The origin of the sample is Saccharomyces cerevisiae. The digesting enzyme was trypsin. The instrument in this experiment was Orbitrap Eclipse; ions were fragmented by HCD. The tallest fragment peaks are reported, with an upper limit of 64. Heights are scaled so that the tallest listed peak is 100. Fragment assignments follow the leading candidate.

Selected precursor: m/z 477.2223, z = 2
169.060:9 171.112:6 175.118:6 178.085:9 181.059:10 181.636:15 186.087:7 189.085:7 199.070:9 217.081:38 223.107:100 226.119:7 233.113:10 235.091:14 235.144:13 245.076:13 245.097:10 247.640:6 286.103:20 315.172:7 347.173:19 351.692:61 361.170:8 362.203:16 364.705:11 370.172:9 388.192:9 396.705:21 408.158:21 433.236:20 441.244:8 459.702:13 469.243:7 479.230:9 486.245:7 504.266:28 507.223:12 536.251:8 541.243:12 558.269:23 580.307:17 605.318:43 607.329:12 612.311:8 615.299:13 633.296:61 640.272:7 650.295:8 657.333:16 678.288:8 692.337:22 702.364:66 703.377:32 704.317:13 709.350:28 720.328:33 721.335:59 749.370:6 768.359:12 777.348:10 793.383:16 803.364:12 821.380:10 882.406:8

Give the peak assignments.
233.113 -> y2 +VD; 640.272 -> y5 +PM(+15.99)Y; 768.359 -> y6 +K; 882.406 -> y7 +N; 186.087 -> b2 +AN; 558.269 -> b5 +KPM(+15.99); 721.335 -> b6 +Y; 361.170 -> b6++; 169.060 -> b2-NH3; 541.243 -> b5-NH3; 657.333 -> b6-CH4SO; 704.317 -> b6-NH3; 803.364 -> b7-NH3

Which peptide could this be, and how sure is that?
ANKPM(+15.99)YVD (confident, 99%)

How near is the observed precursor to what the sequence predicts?
With a calculated m/z of 477.2235, the error comes to -2.5 ppm.

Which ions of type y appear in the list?
y2, y5, y6 and y7.

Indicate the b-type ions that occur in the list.
b2, b5 and b6.

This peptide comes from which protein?
Glucose-6-phosphate isomerase (PGI1, P12709), residues 116 to 123.